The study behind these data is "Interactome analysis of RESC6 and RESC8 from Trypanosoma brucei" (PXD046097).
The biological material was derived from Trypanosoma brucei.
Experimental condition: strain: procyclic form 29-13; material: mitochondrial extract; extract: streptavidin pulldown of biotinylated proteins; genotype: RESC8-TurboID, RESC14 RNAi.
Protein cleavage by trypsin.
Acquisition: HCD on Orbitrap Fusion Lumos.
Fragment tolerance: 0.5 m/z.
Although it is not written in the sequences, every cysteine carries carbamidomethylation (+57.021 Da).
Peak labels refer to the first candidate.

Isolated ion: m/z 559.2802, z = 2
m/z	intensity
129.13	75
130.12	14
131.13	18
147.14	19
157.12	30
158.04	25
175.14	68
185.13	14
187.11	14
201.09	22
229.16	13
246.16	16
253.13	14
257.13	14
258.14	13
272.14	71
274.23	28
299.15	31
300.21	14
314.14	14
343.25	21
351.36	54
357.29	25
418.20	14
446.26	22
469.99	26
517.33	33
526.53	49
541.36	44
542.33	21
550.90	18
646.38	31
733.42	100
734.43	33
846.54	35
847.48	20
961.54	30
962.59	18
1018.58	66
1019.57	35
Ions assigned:
* 129.13 = a2+
* 157.12 = b2+
* 175.14 = y1+
* 257.13 = y2-NH3+
* 272.14 = b3+
* 274.23 = y2+
* 357.29 = a4+
* 517.33 = y4+
* 646.38 = y5+
* 733.42 = y6+
* 734.43 = y6+ isotope
* 846.54 = y7+
* 847.48 = y7+ isotope
* 961.54 = y8+
* 962.59 = y8+ isotope
* 1018.58 = y9+
* 1019.57 = y9+ isotope
Plausible peptides: {"VGDLSENEVR": 0.99}
PTMs: none
Formula: C45H76N14O19
Theoretical neutral mass: 1116.5411 Da
Explained intensity: 58%
Bond coverage: 8 of 9
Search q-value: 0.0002
Protein match: SET domain-containing protein (Tb10.70.3640, Q38BM6)
Species: Trypanosoma brucei
Precursor neutral mass: 1116.546 Da